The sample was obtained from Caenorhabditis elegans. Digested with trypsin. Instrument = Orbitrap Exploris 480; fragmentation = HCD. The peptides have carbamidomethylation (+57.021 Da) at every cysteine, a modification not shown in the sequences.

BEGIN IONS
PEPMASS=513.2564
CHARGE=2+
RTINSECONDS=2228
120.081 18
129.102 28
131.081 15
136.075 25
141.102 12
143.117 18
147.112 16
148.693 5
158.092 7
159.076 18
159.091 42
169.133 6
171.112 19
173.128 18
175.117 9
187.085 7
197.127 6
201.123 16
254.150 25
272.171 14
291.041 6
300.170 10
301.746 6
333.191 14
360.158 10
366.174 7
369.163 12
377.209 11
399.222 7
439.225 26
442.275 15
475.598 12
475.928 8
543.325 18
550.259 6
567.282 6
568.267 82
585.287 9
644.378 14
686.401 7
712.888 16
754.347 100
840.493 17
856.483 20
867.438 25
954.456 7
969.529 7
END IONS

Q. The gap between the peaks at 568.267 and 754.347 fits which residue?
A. The difference is 186.080, which corresponds to tryptophan (W), residue mass 186.079.

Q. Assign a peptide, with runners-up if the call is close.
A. ASLWETYR
Assignment confidence: 99%

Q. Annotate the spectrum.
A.
ion	m/z
y5	754.347
y4	568.267
immonium W	159.091
y3	439.225
immonium Y	136.075
b3-18	254.150
y6	867.438
int. SL-28	173.128
b2	159.076
int. SL	201.123
a2	131.081
int. LW-28	272.171
y5-17^2	369.163
int. LW	300.170
y1	175.117
y7	954.456
y1-17	158.092
y4-18	550.259

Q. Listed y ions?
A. y1, y3, y4, y5, y6 and y7.

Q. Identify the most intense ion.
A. Ion y5 is the peak at m/z 754.347: the last 5 residues (WETYR), charge 1+.

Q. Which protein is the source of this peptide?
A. Peptidase M3A/M3B catalytic domain-containing protein (eelo-2, O62512), residues 622 to 629.